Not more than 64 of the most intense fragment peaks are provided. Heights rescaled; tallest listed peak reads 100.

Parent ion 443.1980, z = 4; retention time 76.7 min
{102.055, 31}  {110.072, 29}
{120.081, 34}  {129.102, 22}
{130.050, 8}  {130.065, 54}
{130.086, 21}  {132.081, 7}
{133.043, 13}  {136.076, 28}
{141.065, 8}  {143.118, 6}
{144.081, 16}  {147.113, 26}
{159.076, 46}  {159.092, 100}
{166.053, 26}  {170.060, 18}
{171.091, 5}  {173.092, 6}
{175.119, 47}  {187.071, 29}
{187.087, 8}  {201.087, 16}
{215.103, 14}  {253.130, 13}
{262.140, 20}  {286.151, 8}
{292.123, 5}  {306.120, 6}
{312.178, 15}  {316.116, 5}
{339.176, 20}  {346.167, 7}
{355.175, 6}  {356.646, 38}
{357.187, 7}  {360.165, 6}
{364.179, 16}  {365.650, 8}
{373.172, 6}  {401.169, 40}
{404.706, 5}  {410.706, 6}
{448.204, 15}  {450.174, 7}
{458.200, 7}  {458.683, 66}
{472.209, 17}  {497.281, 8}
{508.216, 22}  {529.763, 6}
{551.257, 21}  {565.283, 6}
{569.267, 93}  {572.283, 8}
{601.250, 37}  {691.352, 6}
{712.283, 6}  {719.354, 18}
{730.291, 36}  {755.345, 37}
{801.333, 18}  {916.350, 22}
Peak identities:
imm W	159.092
b5	569.267
y7 2+	458.683
y1	175.119
DA-CO internal	159.076
y6 2+	401.169
y5-H2O 2+	356.646
b6	755.345
y4	601.250
y5	730.291
a1	102.055
DA internal	187.071
imm H	110.072
y8 2+	508.216
y7	916.350
b5-H2O	551.257
b3-H2O	339.176
y6	801.333
y3	472.209
y4 3+	201.087
y2	312.178
VD internal	215.103
imm C(cam)	133.043
y5 2+	365.650
b2	286.151
b3	357.187
y7-NH3 2+	450.174
y5-H2O	712.283
y7 3+	306.120
y4-H2O 2+	292.123
DAE internal	316.116
Possible identities:
1. ERAPDWVDAEEC[+57.0215]HR (99%)
Modifications: carbamidomethylation on C12
Formula: C73H108N24O26S
Monoisotopic mass: 1768.7587 Da
Precursor mass error: +2.3 ppm
Intensity explained: 65%
Cleavages seen: 11 of 13
Source protein: Hepatocyte growth factor-regulated tyrosine kinase substrate (HGS, O14964)
Species: Homo sapiens
Precursor neutral mass: 1768.763 Da
Residues the ladder does not order: E1-R2, P4-D5

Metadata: Source organism: Homo sapiens. The peptide ions were fragmented by HCD.